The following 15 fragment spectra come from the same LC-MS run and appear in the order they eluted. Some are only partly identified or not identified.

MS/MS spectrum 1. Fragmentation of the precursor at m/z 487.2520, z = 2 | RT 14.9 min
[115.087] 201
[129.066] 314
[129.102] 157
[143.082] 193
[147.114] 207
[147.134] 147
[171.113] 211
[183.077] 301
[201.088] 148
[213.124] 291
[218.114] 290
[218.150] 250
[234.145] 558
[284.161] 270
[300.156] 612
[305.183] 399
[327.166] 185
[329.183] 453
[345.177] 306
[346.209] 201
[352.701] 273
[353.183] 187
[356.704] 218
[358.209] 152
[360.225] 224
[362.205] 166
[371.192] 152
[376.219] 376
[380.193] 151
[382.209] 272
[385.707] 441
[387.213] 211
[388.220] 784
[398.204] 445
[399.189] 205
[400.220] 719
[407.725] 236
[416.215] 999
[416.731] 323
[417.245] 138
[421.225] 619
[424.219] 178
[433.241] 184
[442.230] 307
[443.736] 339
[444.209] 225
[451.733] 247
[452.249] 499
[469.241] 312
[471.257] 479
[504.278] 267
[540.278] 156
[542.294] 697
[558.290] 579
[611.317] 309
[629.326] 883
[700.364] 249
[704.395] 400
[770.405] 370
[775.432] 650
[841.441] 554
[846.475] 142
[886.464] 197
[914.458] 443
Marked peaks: [(129.102, "y1-H2O"), (147.114, "y1"), (171.113, "b2"), (234.145, "y2"), (305.183, "y3"), (329.183, "b4"), (345.177, "y4-NH3"), (362.205, "y4"), (416.215, "y5-NH3"), (433.241, "y5")]
Putative peptide: GISAPDAGASK [strong]

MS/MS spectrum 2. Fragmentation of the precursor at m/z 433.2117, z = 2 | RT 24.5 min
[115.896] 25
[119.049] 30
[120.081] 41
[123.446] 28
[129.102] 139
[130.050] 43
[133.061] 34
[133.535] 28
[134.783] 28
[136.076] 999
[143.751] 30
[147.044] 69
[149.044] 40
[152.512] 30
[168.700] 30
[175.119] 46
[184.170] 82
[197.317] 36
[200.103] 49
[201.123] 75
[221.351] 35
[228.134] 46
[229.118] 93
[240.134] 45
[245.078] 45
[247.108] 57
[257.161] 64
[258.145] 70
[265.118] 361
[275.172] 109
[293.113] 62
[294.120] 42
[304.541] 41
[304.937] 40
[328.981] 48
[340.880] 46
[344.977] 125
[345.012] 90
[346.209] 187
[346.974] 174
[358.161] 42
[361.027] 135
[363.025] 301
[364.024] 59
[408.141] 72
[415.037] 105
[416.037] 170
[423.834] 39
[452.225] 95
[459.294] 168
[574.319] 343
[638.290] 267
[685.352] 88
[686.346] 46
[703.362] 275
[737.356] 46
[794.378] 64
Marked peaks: [(136.076, "immonium Y"), (175.119, "y1"), (228.134, "b3"), (452.225, "y3"), (638.290, "y5"), (737.356, "y6"), (794.378, "y7")]
Putative peptide: AGVADNYR [moderate]

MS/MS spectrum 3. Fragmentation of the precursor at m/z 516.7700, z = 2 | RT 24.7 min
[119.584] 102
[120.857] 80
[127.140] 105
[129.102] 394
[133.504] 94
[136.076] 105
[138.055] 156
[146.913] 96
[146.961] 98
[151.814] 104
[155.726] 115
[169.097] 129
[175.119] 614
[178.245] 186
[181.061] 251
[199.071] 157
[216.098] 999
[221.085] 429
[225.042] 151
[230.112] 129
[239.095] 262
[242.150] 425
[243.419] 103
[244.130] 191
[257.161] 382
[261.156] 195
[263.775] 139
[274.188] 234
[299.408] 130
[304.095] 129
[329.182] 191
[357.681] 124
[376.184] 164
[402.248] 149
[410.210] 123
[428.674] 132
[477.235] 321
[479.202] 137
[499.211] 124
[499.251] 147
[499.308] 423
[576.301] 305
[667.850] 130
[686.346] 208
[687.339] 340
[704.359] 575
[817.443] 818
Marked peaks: [(129.102, "y1-H2O"), (199.071, "b2-NH3"), (216.098, "b2"), (230.112, "y4-H2O²⁺"), (242.150, "QI internal"), (244.130, "y2-NH3"), (261.156, "y2"), (329.182, "b3"), (376.184, "y3"), (477.235, "y4"), (576.301, "y5"), (686.346, "y6-H2O"), (687.339, "y6-NH3"), (704.359, "y6"), (817.443, "y7")]
Putative peptide: SQIQVTDNK [very strong]

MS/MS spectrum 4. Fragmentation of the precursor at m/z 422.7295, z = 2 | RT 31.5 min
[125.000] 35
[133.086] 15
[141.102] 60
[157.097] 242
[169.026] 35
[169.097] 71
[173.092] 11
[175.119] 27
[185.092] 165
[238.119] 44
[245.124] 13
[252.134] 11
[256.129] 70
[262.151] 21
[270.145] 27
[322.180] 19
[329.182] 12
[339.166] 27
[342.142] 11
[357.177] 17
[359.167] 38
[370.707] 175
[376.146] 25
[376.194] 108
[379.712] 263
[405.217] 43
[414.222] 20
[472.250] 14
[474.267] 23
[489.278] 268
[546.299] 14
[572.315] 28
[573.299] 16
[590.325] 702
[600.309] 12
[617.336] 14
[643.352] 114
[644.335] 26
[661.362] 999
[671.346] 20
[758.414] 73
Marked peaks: [(175.119, "y1"), (414.222, "prec-NH3²⁺"), (474.267, "y4")]
Putative peptide: EGAILGER [very weak]

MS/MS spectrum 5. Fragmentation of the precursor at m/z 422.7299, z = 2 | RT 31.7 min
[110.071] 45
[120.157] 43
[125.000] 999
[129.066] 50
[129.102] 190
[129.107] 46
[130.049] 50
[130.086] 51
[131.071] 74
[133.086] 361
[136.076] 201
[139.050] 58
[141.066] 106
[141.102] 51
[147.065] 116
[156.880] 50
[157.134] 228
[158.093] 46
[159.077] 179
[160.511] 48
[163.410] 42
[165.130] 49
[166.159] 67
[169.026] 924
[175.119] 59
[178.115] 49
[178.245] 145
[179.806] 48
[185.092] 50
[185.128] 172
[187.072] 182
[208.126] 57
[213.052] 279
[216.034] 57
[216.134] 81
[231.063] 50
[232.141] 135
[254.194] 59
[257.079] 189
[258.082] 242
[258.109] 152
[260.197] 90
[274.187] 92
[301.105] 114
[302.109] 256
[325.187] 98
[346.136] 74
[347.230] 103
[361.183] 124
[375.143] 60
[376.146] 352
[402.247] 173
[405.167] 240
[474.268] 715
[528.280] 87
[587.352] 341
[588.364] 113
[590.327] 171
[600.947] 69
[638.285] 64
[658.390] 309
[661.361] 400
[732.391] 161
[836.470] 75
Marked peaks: [(158.093, "y1-NH3"), (159.077, "a2"), (175.119, "y1"), (187.072, "b2"), (258.109, "b3"), (361.183, "y3"), (474.268, "y4"), (587.352, "y5"), (658.390, "y6")]
Putative peptide: EGAILGER [moderate]

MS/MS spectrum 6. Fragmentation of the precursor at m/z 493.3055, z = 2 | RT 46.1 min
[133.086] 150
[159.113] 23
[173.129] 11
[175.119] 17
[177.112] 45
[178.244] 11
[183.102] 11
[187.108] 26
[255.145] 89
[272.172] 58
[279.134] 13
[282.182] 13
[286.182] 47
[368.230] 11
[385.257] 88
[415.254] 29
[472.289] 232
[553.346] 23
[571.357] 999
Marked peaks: [(159.113, "SV-CO internal"), (175.119, "y1"), (187.108, "SV internal"), (255.145, "y2-NH3"), (272.172, "y2"), (286.182, "y5²⁺"), (368.230, "y3-NH3"), (385.257, "y3"), (415.254, "b4"), (553.346, "y5-H2O"), (571.357, "y5")]
Putative peptide: TLISSVIPR [moderate]

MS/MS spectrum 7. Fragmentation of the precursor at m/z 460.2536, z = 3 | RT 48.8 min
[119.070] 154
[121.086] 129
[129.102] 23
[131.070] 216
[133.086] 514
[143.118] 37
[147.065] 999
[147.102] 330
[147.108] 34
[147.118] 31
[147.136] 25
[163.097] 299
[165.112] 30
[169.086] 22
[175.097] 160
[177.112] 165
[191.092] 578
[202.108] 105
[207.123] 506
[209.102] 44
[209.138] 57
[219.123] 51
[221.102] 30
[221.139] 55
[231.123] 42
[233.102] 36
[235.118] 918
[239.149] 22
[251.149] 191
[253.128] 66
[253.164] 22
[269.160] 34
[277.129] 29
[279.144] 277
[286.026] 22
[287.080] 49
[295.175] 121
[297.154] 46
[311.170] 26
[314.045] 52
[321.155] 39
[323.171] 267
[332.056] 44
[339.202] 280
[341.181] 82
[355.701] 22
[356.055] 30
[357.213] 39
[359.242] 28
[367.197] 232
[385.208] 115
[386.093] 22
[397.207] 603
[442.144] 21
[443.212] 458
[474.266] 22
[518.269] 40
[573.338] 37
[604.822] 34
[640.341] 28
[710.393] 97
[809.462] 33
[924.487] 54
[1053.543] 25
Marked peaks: [(143.118, "a2"), (355.701, "y6²⁺"), (359.242, "y3"), (474.266, "y4"), (518.269, "y9-NH3²⁺"), (573.338, "y5"), (604.822, "y11²⁺"), (640.341, "y12²⁺"), (710.393, "y6"), (809.462, "y7"), (924.487, "y8")]
Putative peptide: VAGVQDVHVDLAR [strong]

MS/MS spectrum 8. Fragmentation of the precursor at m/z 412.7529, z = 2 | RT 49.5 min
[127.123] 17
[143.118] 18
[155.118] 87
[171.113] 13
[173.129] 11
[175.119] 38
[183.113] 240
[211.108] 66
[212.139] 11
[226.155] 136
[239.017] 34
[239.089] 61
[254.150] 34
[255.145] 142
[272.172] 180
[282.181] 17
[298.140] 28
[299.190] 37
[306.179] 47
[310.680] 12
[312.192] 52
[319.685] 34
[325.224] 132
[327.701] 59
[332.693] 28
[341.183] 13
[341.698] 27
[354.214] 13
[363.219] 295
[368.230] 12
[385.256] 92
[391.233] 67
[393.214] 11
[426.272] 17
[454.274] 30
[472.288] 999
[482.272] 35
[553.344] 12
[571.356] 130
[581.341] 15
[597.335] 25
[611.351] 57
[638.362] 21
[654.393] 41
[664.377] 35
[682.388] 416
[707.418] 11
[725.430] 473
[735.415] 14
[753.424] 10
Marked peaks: [(175.119, "y1"), (255.145, "y2-NH3"), (272.172, "y2"), (368.230, "y3-NH3"), (385.256, "y3"), (553.344, "b6")]
Putative peptide: LATPGLPR [strong]

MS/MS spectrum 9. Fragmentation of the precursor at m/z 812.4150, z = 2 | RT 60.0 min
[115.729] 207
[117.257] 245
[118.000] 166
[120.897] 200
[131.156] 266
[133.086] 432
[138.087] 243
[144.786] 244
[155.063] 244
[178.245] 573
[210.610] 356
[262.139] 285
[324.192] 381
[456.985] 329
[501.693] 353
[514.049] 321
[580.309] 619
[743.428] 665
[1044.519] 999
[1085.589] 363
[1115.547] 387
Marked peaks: [(262.139, "y2"), (324.192, "b3"), (580.309, "b6"), (743.428, "y7"), (1044.519, "y10"), (1115.547, "y11")]
Putative peptide: [Gln->pyro-Glu]-QIVANAGDEPSVVVDK [strong]

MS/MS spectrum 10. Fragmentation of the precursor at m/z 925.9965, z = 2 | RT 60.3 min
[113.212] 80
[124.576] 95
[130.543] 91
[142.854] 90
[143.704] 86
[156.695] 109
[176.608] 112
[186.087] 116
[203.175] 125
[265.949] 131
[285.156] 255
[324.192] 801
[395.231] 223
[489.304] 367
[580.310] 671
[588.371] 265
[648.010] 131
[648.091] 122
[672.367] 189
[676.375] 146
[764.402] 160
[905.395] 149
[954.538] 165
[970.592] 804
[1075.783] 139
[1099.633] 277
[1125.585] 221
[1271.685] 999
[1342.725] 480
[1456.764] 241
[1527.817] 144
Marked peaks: [(186.087, "AN internal"), (285.156, "VAN internal"), (324.192, "b3"), (395.231, "b4"), (489.304, "y4"), (580.310, "b6"), (588.371, "y5"), (764.402, "y15²⁺"), (970.592, "y9"), (1099.633, "y10"), (1271.685, "y12"), (1342.725, "y13"), (1456.764, "y14")]
Putative peptide: [Gln->pyro-Glu]-QIVANAGDEPSVVVDKVK [strong]

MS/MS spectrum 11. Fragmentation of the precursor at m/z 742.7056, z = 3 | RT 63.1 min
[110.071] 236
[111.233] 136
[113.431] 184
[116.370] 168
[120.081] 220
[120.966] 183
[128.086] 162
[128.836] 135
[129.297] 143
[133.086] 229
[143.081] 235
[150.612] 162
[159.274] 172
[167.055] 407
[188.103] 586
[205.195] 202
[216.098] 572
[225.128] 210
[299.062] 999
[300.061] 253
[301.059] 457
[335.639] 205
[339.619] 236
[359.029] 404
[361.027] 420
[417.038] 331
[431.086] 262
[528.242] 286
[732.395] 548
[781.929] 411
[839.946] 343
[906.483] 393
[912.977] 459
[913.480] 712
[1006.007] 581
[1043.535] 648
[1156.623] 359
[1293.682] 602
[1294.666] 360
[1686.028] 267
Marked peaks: [(110.071, "immonium H"), (120.081, "immonium F"), (188.103, "a2"), (216.098, "b2"), (732.395, "y13²⁺"), (781.929, "y14²⁺"), (906.483, "y8"), (912.977, "y16²⁺"), (913.480, "y16²⁺ iso1"), (1006.007, "y18²⁺"), (1043.535, "y9"), (1156.623, "y10"), (1293.682, "y11")]
Putative peptide: NTGEFDVAVHLHTDVETTLK [strong]

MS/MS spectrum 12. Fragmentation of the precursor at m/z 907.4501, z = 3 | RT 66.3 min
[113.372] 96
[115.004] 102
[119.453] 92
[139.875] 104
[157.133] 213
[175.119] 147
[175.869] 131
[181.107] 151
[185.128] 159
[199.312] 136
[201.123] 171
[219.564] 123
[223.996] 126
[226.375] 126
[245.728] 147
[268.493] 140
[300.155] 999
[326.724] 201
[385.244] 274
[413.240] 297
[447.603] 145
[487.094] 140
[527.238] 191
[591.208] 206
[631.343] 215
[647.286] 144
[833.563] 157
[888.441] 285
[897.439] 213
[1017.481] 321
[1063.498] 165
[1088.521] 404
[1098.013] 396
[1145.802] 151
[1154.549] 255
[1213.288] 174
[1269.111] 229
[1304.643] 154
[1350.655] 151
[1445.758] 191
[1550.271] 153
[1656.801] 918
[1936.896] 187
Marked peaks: [(157.133, "a2"), (175.119, "y1"), (185.128, "b2"), (300.155, "b3"), (385.244, "a4"), (413.240, "b4"), (631.343, "y5"), (888.441, "y7"), (897.439, "y16²⁺"), (1017.481, "y8"), (1088.521, "y9"), (1098.013, "y20²⁺"), (1154.549, "y21²⁺"), (1656.801, "y15")]
Putative peptide: LADIIADSQHPDAATIAEEQELVDR [strong]

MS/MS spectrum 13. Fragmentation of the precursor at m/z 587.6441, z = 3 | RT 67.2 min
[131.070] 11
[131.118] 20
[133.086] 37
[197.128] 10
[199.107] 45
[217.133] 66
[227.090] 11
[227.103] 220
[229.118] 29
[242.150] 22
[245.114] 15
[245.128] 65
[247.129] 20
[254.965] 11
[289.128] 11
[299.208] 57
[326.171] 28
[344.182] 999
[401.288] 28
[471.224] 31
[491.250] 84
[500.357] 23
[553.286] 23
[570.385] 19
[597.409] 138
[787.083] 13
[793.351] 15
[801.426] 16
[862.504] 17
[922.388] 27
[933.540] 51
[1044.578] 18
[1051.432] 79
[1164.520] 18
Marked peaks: [(299.208, "y5²⁺"), (401.288, "y3"), (500.357, "y4"), (597.409, "y5"), (793.351, "b8"), (922.388, "b9"), (1051.432, "b10"), (1164.520, "b11")]
Putative peptide: ADAPHVSDEELPVLLR [strong]

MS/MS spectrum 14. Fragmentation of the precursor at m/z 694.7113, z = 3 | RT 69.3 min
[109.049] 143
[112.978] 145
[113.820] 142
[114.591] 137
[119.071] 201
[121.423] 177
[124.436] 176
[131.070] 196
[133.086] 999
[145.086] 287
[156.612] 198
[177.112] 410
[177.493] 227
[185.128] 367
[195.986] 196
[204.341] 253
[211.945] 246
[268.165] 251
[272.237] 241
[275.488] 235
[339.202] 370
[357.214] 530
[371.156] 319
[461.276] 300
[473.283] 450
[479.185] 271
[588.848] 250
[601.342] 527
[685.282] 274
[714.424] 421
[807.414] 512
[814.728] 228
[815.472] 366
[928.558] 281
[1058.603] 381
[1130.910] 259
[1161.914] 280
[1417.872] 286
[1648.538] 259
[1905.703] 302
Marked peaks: [(185.128, "b2"), (268.165, "b3-H2O"), (339.202, "b4-H2O"), (357.214, "b4"), (371.156, "PSAD internal"), (473.283, "y4"), (601.342, "y5"), (714.424, "y6"), (815.472, "y7"), (928.558, "y8")]
Putative peptide: AITALPSADGQELTIQIQGR [strong]

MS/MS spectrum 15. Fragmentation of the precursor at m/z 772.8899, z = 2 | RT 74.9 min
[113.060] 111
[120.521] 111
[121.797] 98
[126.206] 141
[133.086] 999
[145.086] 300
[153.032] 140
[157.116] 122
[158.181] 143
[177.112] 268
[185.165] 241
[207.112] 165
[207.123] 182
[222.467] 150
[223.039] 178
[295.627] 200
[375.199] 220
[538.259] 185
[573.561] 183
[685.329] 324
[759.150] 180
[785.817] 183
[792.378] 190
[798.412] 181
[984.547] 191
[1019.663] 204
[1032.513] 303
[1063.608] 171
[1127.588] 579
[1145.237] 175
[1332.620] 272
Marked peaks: [(185.165, "a2"), (375.199, "y3"), (538.259, "y4"), (685.329, "y5"), (798.412, "y6"), (1032.513, "y8"), (1332.620, "y11")]
Putative peptide: VLNDASFIFYNNK [very strong]

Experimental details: Protease for the digest: trypsin.